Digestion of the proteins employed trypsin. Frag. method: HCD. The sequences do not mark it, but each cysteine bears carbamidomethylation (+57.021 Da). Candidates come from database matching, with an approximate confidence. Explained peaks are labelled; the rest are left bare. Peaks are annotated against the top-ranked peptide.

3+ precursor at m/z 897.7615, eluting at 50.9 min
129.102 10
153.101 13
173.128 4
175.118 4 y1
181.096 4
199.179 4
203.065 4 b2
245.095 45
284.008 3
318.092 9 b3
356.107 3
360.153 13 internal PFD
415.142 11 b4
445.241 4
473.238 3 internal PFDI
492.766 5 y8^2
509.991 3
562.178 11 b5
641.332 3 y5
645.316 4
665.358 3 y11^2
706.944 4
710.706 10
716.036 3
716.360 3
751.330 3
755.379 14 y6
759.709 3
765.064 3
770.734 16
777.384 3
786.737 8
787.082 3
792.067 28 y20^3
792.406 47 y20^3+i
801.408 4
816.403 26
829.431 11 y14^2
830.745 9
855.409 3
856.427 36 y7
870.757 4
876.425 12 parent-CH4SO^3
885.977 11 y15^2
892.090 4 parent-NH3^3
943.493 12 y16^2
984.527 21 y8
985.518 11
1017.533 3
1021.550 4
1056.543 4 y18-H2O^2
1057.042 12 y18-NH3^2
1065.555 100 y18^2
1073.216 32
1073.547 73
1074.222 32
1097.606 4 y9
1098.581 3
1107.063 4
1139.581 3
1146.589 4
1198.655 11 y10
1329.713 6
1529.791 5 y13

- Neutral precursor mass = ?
  First m/z − 1.00728, then × 3: 2690.263 Da.

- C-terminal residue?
  Arginine, i.e. R.

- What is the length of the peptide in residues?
  23 residues long.

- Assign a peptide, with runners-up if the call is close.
  SDDPM[+15.9949]PFDIKAEMTLKTNFFATR (secure)